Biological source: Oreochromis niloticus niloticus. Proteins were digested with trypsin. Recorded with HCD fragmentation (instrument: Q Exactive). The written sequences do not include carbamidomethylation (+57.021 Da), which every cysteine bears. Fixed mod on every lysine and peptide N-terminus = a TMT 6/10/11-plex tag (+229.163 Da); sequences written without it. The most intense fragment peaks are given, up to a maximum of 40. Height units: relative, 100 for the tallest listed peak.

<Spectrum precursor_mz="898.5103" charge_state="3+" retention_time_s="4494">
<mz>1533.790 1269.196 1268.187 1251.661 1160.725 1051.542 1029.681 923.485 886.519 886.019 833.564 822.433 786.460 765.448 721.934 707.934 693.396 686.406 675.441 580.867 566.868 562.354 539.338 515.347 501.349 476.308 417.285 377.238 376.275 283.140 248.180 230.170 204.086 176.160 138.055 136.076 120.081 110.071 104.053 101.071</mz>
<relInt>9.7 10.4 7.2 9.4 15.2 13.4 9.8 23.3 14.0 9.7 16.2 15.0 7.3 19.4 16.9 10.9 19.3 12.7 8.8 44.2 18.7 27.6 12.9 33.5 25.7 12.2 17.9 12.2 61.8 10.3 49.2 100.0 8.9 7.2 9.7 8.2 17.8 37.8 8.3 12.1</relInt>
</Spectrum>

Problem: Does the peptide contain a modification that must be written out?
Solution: Modifications to report: none.

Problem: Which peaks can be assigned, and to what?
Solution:
- y1 +K, 376.275
- y2 +W, 562.354
- y3 +M, 693.396
- y4 +E, 822.433
- y5 +T, 923.485
- y6 +Q, 1051.542
- y8 +SL, 1251.661
- y11 +PGQ, 1533.790
- b1 +F, 377.238
- b2 +V, 476.308
- b3 +K, 833.564
- b3(2+), 417.285
- b5 +PV, 1029.681
- b5(2+), 515.347
- b6 +M, 1160.725
- b6(2+), 580.867
- b9(2+) +PGQ, 721.934
- b10(2+) +S, 765.448
- b12(2+) +LQ, 886.019
- int. PGQ, 283.140
- Q immonium, 101.071
- M immonium, 104.053
- F immonium, 120.081
- tag ion, 230.170
- b12(2+) M+1, 886.519

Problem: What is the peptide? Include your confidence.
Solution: FVKPVMPGQSLQTEMWK [almost certain]

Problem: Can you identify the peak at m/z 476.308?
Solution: m/z 476.308 is due to b2, that is, the first 2 residues (FV), charge 1+.

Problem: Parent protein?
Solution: Peroxisomal multifunctional enzyme type 2 (HSD17B4, I3KAV2), residues 557 to 573.

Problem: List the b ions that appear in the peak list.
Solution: b1, b2, b3, b5, b6, b9, b10 and b12.

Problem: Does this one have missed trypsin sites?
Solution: None were missed.